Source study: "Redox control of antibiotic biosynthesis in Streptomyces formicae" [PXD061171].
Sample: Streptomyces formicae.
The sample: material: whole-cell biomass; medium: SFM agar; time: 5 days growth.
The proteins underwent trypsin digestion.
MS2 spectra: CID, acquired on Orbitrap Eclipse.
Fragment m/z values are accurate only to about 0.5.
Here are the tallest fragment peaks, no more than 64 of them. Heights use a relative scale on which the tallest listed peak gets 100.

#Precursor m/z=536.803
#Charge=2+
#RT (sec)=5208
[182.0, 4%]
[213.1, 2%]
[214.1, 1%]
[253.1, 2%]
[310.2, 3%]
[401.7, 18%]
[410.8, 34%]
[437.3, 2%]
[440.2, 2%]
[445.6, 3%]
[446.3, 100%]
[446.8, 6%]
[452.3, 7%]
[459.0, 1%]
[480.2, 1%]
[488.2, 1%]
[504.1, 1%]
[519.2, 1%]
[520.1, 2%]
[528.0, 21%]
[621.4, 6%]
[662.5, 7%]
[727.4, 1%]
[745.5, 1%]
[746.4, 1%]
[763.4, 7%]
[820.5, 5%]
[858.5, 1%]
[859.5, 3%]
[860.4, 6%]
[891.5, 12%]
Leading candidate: [+304.2071]-FPLTGAY, high
Formula: C46[13C]7H78N8[15N]2O13
Explained intensity: 28%
Bonds covered: 5 of 6
Protein match: Alkaline phosphatase (KY5_4199c, A0A291QCJ4)
Organism: Streptomyces formicae
Interpreted peaks:
* 182.0 = y1
* 253.1 = y2
* 310.2 = y3
* 452.3 = b1
* 528.0 = parent-H2O^2
* 621.4 = y6
* 662.5 = b3
* 763.4 = b4
* 820.5 = b5
* 891.5 = b6